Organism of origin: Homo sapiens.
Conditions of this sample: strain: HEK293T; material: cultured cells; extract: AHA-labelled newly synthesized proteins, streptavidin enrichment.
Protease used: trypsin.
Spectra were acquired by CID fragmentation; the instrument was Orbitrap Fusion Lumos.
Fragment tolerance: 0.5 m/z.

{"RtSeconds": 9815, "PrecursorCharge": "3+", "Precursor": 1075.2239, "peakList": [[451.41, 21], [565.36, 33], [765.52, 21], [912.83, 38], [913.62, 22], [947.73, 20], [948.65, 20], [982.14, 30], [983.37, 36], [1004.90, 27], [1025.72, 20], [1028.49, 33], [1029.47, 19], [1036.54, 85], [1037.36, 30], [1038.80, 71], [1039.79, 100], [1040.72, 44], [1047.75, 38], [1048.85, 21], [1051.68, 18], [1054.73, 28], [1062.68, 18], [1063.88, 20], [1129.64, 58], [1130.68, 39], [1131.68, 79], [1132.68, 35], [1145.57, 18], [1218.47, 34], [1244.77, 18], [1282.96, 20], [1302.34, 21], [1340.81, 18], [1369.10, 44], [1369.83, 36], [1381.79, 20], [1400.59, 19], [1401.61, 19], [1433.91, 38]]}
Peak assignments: 451.41 (y1 +K(tmtpro)); 565.36 (y2 +N); 765.52 (y4 +SL); 912.83 (y14²⁺); 1004.90 (y16²⁺ +LA); 1218.47 (y21²⁺); 1369.10 (y24²⁺ +GDE); 1145.57 (b12); 1400.59 (b15 +ALA); 1028.49 (b11-H2O); 1282.96 (y22²⁺ or y8); 1029.47 (b11-H2O isotope); 1401.61 (b15 isotope)
Matches:
- (ac)-ASSAEGDEGTVVALAGVLQSGFQELSLNK(tmtpro) (confidence 0.90)
PTMs: acetylation on the N-terminus and a TMTpro tag on K29
Chemical formula: C133[13C]7H228N34[15N]2O50
Calculated mass: 3222.6581 Da
Mass error: -2.5 ppm
Intensity explained: 26%
Bonds covered: 8 of 28
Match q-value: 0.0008
From protein: Lysophospholipid acyltransferase 5 (LPCAT3, Q6P1A2)
Position in protein: 2-30
Protein's organism: Homo sapiens
Observed mass: 3222.650 Da
Order not fixed by the main ion series: A1-E5, G6-E8, G9-V12, L14-A15, G16-L25, S26-L27